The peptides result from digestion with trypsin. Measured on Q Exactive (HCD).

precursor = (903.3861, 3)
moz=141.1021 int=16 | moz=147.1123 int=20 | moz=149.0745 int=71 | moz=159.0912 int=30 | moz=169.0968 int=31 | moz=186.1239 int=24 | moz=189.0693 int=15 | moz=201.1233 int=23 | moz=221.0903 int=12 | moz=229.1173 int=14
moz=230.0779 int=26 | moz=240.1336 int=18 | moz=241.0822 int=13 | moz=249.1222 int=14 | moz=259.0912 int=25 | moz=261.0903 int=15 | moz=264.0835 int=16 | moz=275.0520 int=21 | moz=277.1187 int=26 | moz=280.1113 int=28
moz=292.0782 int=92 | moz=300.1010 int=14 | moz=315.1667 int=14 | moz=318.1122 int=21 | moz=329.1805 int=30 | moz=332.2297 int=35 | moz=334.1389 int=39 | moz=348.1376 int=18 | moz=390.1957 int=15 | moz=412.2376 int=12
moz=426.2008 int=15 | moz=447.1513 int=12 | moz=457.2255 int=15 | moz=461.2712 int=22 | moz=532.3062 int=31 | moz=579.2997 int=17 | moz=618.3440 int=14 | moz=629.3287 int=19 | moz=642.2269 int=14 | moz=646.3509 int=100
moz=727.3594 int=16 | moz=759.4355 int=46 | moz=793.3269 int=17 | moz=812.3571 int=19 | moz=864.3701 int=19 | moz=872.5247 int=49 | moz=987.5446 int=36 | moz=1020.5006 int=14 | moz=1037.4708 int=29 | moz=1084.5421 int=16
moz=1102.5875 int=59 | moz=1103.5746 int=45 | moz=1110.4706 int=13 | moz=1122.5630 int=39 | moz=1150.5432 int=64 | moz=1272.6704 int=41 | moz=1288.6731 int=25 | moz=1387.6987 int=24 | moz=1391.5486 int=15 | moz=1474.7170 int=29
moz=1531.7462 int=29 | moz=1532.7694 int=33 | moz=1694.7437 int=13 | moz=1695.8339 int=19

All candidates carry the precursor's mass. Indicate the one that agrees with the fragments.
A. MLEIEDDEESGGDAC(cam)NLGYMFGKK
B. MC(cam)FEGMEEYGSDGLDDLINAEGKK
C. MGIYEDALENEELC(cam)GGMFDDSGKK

Choose B, MC(cam)FEGMEEYGSDGLDDLINAEGKK.

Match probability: 0.99
Labelled peaks: 646.3509 = y6 | 292.0782 = b2 | 1102.5875 = y10 | 872.5247 = y8 | 759.4355 = y7 | 1272.6704 = y12 | 334.1389 = int(FEG) | 987.5446 = y9 | 332.2297 = y3 | 532.3062 = y5 | 1531.7462 = y15 | 1474.7170 = y14 | 1387.6987 = y13 | 461.2712 = y4 | 318.1122 = int(EGM) | 147.1123 = y1 | 629.3287 = y6-NH3 | 1084.5421 = y10-H2O | 264.0835 = a2 | 457.2255 = int(LDDL) | 315.1667 = y6-NH3++ | 300.1010 = int(EGM-H2O) | 447.1513 = int(EGME)